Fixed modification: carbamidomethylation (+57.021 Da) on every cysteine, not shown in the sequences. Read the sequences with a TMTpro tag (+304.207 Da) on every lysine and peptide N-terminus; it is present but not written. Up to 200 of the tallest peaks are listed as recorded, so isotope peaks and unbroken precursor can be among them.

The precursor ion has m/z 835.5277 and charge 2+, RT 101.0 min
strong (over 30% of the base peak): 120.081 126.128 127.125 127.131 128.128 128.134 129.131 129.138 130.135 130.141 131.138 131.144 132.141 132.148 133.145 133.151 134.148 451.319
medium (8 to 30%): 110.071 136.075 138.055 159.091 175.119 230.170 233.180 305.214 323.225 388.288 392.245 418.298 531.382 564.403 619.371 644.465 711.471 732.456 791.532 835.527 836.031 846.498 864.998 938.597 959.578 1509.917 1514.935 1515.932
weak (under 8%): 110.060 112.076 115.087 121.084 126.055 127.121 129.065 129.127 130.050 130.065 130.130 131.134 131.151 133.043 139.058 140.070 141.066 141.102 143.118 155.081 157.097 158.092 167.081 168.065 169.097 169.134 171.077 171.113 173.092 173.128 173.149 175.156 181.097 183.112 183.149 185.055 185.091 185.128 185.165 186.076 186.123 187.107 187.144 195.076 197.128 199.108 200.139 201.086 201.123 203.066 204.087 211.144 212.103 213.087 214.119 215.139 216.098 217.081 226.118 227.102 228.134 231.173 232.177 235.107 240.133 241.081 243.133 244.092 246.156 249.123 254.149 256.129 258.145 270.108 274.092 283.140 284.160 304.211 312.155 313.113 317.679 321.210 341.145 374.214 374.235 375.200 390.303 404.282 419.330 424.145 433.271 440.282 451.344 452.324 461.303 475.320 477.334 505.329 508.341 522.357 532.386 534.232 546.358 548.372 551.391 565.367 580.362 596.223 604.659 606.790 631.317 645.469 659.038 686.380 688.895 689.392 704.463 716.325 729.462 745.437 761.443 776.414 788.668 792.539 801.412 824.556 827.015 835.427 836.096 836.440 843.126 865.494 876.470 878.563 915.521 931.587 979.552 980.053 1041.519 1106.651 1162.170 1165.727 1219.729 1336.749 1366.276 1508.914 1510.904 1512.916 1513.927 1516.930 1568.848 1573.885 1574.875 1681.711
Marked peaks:
130.135 reporter ion
132.141 reporter ion
128.128 reporter ion
130.141 reporter ion
126.128 reporter ion
134.148 reporter ion
133.151 reporter ion
131.144 reporter ion
133.145 reporter ion
128.134 reporter ion
127.125 reporter ion
129.138 reporter ion
131.138 reporter ion
132.148 reporter ion
129.131 reporter ion
127.131 reporter ion
120.081 Imm-F
451.319 y1
305.214 whole tag
835.527 prec++
846.498 b5
564.403 y2
959.578 b6
711.471 y3
619.371 b3
392.245 b1
836.031 prec++ iso1
732.456 b4
938.597 y5
1106.651 b7
1219.729 b8
505.329 b2
452.324 y1 iso1
704.463 a4
827.015 prec-NH3++
131.134 reporter ion
130.130 reporter ion
127.121 reporter ion
824.556 y4
121.084 Imm-F iso1
931.587 a6
1165.727 y7
131.151 reporter ion
129.127 reporter ion
375.200 NIF internal
477.334 a2
Candidate: SLNLNIFLK
How sure: very high
Mods: only the fixed ones | Formula: C66[13C]14H134N14[15N]4O19 | Cleavages seen: 8 of 8 | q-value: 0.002 | Source protein: Inverted formin-2 (INF2, Q27J81) | Location: 638-646 | Species: Homo sapiens | Measured neutral mass: 1669.041 Da | Residues whose order the peaks leave open: none

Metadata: In terms of species, the sample is from Homo sapiens. Peptides were produced with trypsin as the protease. The fragmentation method was HCD, and the measurements were made on Orbitrap Exploris 480.